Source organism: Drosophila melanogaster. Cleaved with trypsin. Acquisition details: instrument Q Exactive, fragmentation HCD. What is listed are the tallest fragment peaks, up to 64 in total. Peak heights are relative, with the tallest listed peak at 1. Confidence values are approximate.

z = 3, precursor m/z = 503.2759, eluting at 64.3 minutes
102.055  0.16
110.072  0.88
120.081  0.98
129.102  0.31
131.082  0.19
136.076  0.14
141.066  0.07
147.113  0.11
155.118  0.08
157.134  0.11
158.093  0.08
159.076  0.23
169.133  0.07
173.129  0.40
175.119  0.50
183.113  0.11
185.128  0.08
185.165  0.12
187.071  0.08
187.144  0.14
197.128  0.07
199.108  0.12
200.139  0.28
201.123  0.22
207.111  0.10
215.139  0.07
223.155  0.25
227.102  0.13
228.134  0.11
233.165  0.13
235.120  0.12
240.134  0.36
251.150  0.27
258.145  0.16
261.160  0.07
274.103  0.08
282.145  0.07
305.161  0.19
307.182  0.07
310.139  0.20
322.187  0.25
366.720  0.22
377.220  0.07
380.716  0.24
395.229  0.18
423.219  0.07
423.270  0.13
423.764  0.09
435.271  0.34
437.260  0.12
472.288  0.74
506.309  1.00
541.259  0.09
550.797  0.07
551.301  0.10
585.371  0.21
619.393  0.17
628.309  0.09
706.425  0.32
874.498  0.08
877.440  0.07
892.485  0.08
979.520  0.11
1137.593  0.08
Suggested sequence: ASVISASGESIAIFR - 99%
Calculated mass: 1506.8042 Da; Error: +1.1 ppm; Intensity explained: 42%; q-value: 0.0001; Source protein: FACT complex subunit Ssrp1 (Ssrp, Q05344); Protein positions: 189-203; Species: Drosophila melanogaster; Measured neutral mass: 1506.806 Da; Order not shown by the fragments: A1-S2, S5-A6, G8-E9
Annotated peaks: 175.119 -> y1, 322.187 -> y2, 435.271 -> y3, 506.309 -> y4, 619.393 -> y5, 706.425 -> y6, 892.485 -> y8, 979.520 -> y9, 1137.593 -> y11, 159.076 -> b2, 258.145 -> b3, 158.093 -> y1-NH3, 305.161 -> y2-NH3, 141.066 -> b2-H2O, 240.134 -> b3-H2O, 131.082 -> a2, 274.103 -> SGE internal, 102.055 -> imm. E, 120.081 -> imm. F